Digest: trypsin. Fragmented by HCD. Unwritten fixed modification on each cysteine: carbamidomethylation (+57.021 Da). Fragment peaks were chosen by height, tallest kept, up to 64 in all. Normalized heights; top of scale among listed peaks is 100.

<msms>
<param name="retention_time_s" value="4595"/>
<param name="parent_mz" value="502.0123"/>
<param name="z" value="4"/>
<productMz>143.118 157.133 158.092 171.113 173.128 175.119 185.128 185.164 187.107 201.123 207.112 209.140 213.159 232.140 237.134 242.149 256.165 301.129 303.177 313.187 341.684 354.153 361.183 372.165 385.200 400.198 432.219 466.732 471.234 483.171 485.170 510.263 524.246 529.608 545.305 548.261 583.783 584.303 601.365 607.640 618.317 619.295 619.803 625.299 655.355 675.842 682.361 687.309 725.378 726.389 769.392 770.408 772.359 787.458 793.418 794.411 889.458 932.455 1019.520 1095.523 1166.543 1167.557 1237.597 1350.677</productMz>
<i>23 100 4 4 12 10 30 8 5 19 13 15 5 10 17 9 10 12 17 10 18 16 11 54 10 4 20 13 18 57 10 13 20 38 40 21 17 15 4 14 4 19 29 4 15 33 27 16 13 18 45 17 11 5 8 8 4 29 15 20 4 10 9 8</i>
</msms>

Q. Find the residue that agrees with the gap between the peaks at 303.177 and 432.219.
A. It works out to 129.042, which fits glutamate (E) (residue mass 129.043).

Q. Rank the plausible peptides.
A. AIAYHVLAAYYSHLEGAR (0.99)

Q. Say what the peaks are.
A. a(2)+ 157.133, y(1)-NH3+ 158.092, y(1)+ 175.119, b(2)+ 185.128, internal VL-CO 185.164, internal HV-CO 209.140, internal VL 213.159, internal HV 237.134, b(3)+ 256.165, internal YH 301.129, y(3)+ 303.177, y(6)++ 341.684, internal AYH 372.165, y(7)++ 385.200, internal YHV 400.198, y(4)+ 432.219, y(8)++ 466.732, internal AYHV 471.234, y(14)+++ 529.608, y(5)+ 545.305, y(9)++ 548.261, y(10)++ 583.783, y(16)+++ 607.640, y(11)++ 619.295, b(6)+ 655.355, y(12)++ 675.842, y(6)+ 682.361, y(13)++ 725.378, y(7)+ 769.392, y(8)+ 932.455, y(9)+ 1095.523, y(10)+ 1166.543, y(11)+ 1237.597, y(12)+ 1350.677

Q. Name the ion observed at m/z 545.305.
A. The identity of the m/z 545.305 peak is y(5)+: the last 5 residues (LEGAR), charge 1+.

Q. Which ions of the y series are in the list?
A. y1, y3, y4, y5, y6, y7, y8, y9, y10, y11, y12, y13, y14 and y16.

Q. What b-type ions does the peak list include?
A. b2, b3 and b6.